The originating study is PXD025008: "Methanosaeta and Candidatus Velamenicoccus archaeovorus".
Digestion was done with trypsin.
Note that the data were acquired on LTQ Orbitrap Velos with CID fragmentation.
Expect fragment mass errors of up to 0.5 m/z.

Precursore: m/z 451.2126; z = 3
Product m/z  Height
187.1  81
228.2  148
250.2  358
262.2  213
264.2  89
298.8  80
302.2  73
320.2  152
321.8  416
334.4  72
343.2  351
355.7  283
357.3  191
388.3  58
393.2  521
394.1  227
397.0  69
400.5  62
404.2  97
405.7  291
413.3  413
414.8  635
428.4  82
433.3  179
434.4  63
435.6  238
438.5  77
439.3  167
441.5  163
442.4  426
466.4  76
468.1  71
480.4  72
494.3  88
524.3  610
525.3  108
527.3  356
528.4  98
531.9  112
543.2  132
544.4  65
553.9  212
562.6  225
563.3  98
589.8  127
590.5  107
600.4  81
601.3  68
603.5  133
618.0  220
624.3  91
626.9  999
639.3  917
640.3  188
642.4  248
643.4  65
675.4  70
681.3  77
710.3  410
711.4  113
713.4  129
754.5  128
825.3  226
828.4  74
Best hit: VKEGIDADMMDK, secure
Modified residues: none
Elemental formula: C55H94N14O21S2
Observed mass: 1350.616 Da
Order not shown by the fragments: E3-I5
Peak annotations:
228.2,b2
262.2,y2
264.2,b5^2+
320.2,y5^2+
321.8,b6^2+
355.7,y6^2+
357.3,b3 or b7^2+
393.2,y3
405.7,b8-H2O^2+
413.3,y7^2+
414.8,b8^2+
480.4,b9^2+
524.3,y4
525.3,y4 iso1
527.3,b5
528.4,b5 iso1
603.5,b11^2+
624.3,b6-H2O
626.9,y11^2+
639.3,y5
640.3,y5 iso1
642.4,b6
643.4,b6 iso1
710.3,y6
711.4,y6 iso1
713.4,b7
825.3,y7
828.4,b8